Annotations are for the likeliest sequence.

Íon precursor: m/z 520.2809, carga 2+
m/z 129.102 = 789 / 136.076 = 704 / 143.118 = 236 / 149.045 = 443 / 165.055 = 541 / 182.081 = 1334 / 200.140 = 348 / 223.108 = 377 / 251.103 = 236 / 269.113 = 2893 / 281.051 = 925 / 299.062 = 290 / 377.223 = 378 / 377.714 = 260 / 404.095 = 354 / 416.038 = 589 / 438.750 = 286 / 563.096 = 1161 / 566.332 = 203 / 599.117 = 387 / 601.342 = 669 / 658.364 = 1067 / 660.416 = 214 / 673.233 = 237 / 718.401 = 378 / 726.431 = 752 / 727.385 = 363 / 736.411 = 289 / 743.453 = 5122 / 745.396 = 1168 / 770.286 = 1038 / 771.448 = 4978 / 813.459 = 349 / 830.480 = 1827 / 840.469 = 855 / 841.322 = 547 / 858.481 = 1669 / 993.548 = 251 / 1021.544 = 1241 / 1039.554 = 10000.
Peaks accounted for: 182.081 (y1); 269.113 (y2); 601.342 (b5); 658.364 (b6); 771.448 (b7); 858.481 (b8); 251.103 (y2-H2O); 377.223 (b7-H2O^2+); 377.714 (b7-NH3^2+); 840.469 (b8-H2O); 743.453 (a7); 830.480 (a8); 1039.554 (precursor); 136.076 (imm(Y))
Ranked matches:
  RKSTQGISY (near certain)
Modified residues: none
Theoretical neutral mass: 1038.5458 Da
Precursor mass error: +1.4 ppm
Backbone bonds with an ion: 4 of 8
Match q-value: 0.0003
Taxon: Homo sapiens
Observed mass: 1038.547 Da
Order not shown by the fragments: R1-Q5

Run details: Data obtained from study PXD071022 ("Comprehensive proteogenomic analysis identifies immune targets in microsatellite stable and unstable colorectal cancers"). The sample was obtained from Homo sapiens. Conditions of this sample: material: primary tumor tissue (colon); clinical group: colorectal adenocarcinoma; extract: HLA class I peptides (W6/32 immunoprecipitation). Prep note: protease digestion skipped. For these measurements the instrument was Orbitrap Ascend.